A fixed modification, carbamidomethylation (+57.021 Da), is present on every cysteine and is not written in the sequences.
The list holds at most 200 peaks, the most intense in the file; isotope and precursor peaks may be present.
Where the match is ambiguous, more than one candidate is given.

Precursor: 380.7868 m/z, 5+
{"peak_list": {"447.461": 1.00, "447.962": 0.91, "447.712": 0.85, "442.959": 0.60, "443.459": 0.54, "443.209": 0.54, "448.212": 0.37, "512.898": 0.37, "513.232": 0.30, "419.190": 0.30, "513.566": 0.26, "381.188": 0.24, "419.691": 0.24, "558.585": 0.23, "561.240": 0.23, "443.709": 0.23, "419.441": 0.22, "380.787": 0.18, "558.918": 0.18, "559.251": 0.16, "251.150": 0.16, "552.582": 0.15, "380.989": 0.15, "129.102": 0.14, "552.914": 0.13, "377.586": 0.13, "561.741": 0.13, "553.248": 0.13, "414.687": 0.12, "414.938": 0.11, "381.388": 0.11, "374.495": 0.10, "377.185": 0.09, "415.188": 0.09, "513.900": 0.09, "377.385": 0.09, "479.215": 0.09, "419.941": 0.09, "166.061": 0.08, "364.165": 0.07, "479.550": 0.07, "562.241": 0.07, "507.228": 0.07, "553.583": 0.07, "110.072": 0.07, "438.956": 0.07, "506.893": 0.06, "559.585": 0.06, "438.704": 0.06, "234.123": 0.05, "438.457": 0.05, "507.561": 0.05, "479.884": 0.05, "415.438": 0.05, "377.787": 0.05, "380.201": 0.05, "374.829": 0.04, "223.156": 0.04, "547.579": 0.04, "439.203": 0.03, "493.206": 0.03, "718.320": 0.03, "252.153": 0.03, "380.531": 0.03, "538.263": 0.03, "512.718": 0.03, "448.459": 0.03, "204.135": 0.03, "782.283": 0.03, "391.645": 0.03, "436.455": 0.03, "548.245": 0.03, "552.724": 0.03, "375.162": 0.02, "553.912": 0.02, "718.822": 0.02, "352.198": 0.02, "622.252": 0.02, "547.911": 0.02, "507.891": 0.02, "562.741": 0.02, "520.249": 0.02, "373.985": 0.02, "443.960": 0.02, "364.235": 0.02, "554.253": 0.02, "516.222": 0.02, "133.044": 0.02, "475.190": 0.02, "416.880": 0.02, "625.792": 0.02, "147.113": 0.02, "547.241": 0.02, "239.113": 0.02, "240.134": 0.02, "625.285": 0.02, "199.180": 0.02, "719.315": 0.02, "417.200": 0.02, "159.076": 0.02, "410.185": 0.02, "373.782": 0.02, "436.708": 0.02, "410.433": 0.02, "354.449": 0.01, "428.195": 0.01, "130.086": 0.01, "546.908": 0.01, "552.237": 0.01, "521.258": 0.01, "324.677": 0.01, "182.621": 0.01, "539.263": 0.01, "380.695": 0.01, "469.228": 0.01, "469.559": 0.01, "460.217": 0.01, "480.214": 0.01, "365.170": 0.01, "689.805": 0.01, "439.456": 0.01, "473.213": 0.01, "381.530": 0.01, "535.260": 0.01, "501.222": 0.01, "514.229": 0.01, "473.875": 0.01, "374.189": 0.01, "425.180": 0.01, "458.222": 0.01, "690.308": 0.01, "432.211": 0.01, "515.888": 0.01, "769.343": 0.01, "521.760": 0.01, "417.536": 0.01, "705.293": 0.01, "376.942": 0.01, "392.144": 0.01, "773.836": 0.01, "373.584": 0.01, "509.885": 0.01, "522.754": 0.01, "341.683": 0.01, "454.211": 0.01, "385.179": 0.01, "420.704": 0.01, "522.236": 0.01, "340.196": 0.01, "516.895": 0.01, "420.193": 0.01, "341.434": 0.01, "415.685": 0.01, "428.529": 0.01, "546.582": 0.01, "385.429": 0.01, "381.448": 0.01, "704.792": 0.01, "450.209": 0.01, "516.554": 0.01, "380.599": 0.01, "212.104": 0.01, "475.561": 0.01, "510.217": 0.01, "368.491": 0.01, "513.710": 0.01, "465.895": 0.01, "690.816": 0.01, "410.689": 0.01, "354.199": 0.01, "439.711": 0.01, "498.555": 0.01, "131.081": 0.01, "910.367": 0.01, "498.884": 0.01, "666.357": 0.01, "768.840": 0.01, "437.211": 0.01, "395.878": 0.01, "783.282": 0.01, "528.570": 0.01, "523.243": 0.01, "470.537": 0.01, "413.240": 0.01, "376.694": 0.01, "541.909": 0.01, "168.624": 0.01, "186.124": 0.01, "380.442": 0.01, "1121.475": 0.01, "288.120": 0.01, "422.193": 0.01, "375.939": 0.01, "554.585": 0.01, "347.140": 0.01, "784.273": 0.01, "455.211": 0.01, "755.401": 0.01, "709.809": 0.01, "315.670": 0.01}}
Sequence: IIHTGEKPNKCEECGK
Estimated confidence: 99%
Residues the ladder does not order: N9-K10
Matched peaks:
y1 147.11
y2 204.14
y3 364.17
y4 493.21
y5 622.25
y6 782.28
y6++ 391.65
y8++ 512.72
y9 1121.48
y9++ 561.24
y9+++ 374.50
y10++ 625.29
y11++ 689.81
y12++ 718.32
y12+++ 479.22
y13++ 768.84
y13+++ 512.90
y14+++ 558.59
b3 364.24
b3++ 182.62
y1-H2O 129.10
y1-NH3 130.09
y2-H2O 186.12
y3-NH3 347.14
y9-H2O++ 552.24
y9-NH3++ 552.72
y12-NH3++ 709.81
a2 199.18
prec-H2O^5 377.19
prec-NH3^5 377.39
prec^5 380.79
int. TGE 288.12
int. KPN 340.20
int. IHT 352.20
int. HTGE 425.18
imm H 110.07
imm C(cam) 133.04
y3 isotope 365.17
y9+++ isotope 374.83
y9+++ 2nd isotope 375.16
prec-NH3^5 isotope 377.59
prec-NH3^5 2nd isotope 377.79
prec^5 isotope 380.99
prec^5 2nd isotope 381.19
prec^5 3rd isotope 381.39
y6++ isotope 392.14
y12+++ isotope 479.55
y12+++ 2nd isotope 479.88
y12+++ 3rd isotope 480.21
y13+++ isotope 513.23
y13+++ 2nd isotope 513.57
y13+++ 3rd isotope 513.90
y14+++ isotope 558.92
y14+++ 2nd isotope 559.25
y14+++ 3rd isotope 559.59
y9++ isotope 561.74
y9++ 2nd isotope 562.24
y9++ 3rd isotope 562.74
y10++ isotope 625.79
y11++ isotope 690.31
y11++ 2nd isotope 690.82
y12++ isotope 718.82
y13++ isotope 769.34
y6 isotope 783.28

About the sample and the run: Ions fragmented via HCD. No biological sample was used; the peptides were synthesised.